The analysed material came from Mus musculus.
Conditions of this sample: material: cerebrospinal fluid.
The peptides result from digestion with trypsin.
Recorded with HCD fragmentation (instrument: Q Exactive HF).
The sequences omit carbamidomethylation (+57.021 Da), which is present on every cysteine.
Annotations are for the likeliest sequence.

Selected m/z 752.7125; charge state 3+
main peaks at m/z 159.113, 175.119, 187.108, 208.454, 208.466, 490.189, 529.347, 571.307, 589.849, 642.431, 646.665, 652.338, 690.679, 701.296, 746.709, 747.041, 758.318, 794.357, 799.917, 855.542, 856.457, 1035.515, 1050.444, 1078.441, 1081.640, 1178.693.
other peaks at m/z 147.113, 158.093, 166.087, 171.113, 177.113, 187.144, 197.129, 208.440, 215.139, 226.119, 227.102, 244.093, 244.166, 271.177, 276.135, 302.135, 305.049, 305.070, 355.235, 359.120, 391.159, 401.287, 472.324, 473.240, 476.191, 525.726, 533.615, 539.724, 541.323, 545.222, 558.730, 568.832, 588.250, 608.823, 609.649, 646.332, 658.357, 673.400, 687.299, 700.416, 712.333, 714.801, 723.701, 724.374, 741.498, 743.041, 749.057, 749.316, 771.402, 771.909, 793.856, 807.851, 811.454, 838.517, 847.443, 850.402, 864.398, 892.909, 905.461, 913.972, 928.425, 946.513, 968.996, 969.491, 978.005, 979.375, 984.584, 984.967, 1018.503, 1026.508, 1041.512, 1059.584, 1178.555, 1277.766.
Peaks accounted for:
175.119: y1 +R
401.287: y3 +LL
472.324: y4 +A
529.347: y5 +G
642.431: y6 +L
741.498: y7 +V
855.542: y8 +N
984.584: y9 +E
1081.640: y10 +P
541.323: y10^2
1178.693: y11 +P
589.849: y11^2
1277.766: y12 +V
771.402: y14^2 +PE(ca)
799.917: y15^2 +G
856.457: y16^2 +L
913.972: y17^2 +D
978.005: y18^2 +Q
652.338: y18^3
1035.515: y19^2 +D
690.679: y19^3
723.701: y20^3 +V
187.108: b2 +SV
302.135: b3 +D
545.222: b5 +QD
979.375: b9
1078.441: b10 +V
158.093: y1-NH3
271.177: y2-NH3
838.517: y8-NH3
905.461: y17-NH3^2
968.996: y18-H2O^2
969.491: y18-NH3^2
1026.508: y19-H2O^2
159.113: a2
1050.444: a10
746.709: prec-H2O^3
747.041: prec-NH3^3
171.113: internal LG
197.129: internal VP
227.102: internal PE
244.093: internal DQ
355.235: internal LGAL
359.120: internal DQD
771.909: y14^2 M+1
Proposed peptide: SVDQDLGPEVPPENVLGALLR and a calcium ion in place of two protons (+37.947 Da), position not fixed by the fragments (prob. 0.90)